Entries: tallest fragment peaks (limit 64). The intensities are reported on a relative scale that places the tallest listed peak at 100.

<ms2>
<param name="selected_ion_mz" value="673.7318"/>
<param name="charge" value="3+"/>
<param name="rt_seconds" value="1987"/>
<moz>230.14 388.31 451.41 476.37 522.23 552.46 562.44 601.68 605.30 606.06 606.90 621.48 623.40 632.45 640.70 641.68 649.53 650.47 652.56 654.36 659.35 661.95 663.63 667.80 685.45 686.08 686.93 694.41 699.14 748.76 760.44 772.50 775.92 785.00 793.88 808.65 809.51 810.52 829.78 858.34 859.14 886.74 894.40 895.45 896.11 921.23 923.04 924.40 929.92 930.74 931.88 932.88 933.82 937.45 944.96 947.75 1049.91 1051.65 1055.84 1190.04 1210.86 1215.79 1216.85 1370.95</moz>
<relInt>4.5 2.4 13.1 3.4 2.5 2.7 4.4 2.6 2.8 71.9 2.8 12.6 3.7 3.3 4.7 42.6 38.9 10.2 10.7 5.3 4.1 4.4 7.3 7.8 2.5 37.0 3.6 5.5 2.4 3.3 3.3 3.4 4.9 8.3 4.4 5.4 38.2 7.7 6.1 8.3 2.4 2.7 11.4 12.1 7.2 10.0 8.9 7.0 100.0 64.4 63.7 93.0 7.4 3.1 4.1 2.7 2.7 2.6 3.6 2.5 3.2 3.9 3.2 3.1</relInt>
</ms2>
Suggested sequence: [TMTpro]-GNFADK[TMTpro]EPTK[TMTpro] (very strong, 99%)
Theoretical neutral mass: 2018.1618 Da
Matched intensity: 34%
Bond coverage: 9 of 9
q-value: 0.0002
Protein: Fanconi anemia group B protein (FANCB, Q8NB91)
Position in protein: 30-39
Order not shown by the fragments: none
Interpreted peaks:
- y1, 451.41
- b2, 476.37
- y2, 552.46
- y5++, 606.06
- b6++, 621.48
- b3, 623.40
- y3-NH3, 632.45
- y3, 649.53
- y3 M+1, 650.47
- y6++, 663.63
- b7++, 686.08
- b4, 694.41
- y7++, 699.14
- y4-H2O, 760.44
- y8++, 772.50
- b9++, 785.00
- b5, 809.51
- b5 M+1, 810.52
- y9++, 829.78
- y5, 1210.86
- b7, 1370.95

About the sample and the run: Material from Homo sapiens was analysed. The sample: strain: Ramos; material: cells. Proteins were subjected to digestion with trypsin. Which fragmentation method? CID. Expect fragment mass errors of up to 0.5 m/z.